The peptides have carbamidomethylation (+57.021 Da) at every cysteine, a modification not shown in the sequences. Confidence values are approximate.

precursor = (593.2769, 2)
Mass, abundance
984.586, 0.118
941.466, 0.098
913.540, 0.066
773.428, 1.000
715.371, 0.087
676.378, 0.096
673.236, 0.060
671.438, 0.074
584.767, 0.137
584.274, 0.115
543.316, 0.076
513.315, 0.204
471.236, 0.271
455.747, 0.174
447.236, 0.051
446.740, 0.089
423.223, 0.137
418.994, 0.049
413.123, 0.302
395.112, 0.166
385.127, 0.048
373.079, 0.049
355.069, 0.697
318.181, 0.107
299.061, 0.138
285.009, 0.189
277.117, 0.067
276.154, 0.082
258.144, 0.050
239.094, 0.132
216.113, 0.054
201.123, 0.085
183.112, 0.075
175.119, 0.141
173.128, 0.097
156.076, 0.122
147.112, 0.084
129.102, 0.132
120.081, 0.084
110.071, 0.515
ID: CDHPYPLQR
Assignment confidence: very high
Source protein: Glutathione S-transferase (AXG93_3846s1010, A0A176VKM0); Species: Marchantia polymorpha; Order taken from the database: C1-D2, P6-Q8
Annotated peaks: immonium H = 110.071, y1 = 175.119, a3 = 385.127, b3-H2O = 395.112, b3 = 413.123, y7-NH3(2+) = 447.236, y7(2+) = 455.747, y4 = 513.315, precursor-H2O(2+) = 584.274, precursor-NH3(2+) = 584.767, b5 = 673.236, y5 = 676.378, y6 = 773.428

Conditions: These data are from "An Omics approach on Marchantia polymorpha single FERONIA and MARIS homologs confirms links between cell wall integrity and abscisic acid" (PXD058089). Sample from Marchantia polymorpha. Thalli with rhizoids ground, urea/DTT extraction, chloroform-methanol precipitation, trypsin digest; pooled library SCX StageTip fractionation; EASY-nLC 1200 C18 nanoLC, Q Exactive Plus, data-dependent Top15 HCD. Sample conditions: run type: fraction series; material: thallus with rhizoids; pooled conditions: Tak-1, Tak-2, Mpfer-1, Mpmri-1; extract: strong cation exchange fractionation; fraction: SCX fraction 8. Proteolytic enzyme: trypsin. MS/MS on Q Exactive Plus, fragmentation by HCD.